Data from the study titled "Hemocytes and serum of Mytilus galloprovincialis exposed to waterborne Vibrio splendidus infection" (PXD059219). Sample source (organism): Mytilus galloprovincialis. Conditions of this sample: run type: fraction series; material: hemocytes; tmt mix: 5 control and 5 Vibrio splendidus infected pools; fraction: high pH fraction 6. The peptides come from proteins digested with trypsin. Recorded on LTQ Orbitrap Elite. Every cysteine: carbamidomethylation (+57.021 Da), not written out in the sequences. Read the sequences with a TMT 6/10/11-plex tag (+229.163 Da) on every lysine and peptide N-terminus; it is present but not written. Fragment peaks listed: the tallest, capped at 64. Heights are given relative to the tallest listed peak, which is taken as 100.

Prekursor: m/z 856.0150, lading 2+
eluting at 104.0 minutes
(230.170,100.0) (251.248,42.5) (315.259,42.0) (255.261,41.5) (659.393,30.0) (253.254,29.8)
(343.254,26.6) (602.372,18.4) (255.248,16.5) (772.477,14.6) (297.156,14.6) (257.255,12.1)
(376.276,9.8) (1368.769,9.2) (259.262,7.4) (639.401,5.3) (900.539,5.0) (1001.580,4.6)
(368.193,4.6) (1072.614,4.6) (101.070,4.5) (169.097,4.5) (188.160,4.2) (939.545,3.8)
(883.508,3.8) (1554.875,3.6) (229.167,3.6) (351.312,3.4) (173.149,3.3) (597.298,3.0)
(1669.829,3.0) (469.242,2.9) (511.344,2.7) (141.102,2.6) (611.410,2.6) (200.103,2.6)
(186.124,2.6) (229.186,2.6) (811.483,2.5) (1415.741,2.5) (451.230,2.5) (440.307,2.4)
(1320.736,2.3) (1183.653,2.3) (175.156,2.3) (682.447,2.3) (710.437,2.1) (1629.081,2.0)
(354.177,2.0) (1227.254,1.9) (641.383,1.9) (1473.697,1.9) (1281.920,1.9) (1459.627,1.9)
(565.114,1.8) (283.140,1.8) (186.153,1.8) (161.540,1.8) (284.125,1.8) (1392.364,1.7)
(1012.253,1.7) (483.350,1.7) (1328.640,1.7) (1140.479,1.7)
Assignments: 376.276 = y_1 +K, 602.372 = y_3 +PE, 659.393 = y_4 +G, 772.477 = y_5 +L, 900.539 = y_6 +Q, 1001.580 = y_7 +T, 1072.614 = y_8 +A, 1368.769 = y_11 +PAQ, 343.254 = b_1 +I, 440.307 = b_2 +P, 511.344 = b_3 +A, 639.401 = b_4 +Q, 710.437 = b_5 +A, 811.483 = b_6 +T, 939.545 = b_7 +Q, 641.383 = y_4-H2O, 883.508 = y_6-NH3, 1183.653 = y_9-NH3, 315.259 = a_1, 483.350 = a_3, 611.410 = a_4, 682.447 = a_5, 284.125 = int GPE, 297.156 = int PAQ, 368.193 = int PAQA, 469.242 = int PAQAT, 597.298 = int PAQATQ, 101.070 = Imm-Q, 230.170 = cleaved tag
Rank 1: IPAQATQLGPEK
Confidence in the match: 99%
Also possible: none found
Modifications: only the fixed ones | Formula: C71[13C]8H133N17[15N]2O22 | Monoisotopic mass: 1710.0082 Da | Precursor error: +4.3 ppm | Backbone bonds with an ion: 10 of 11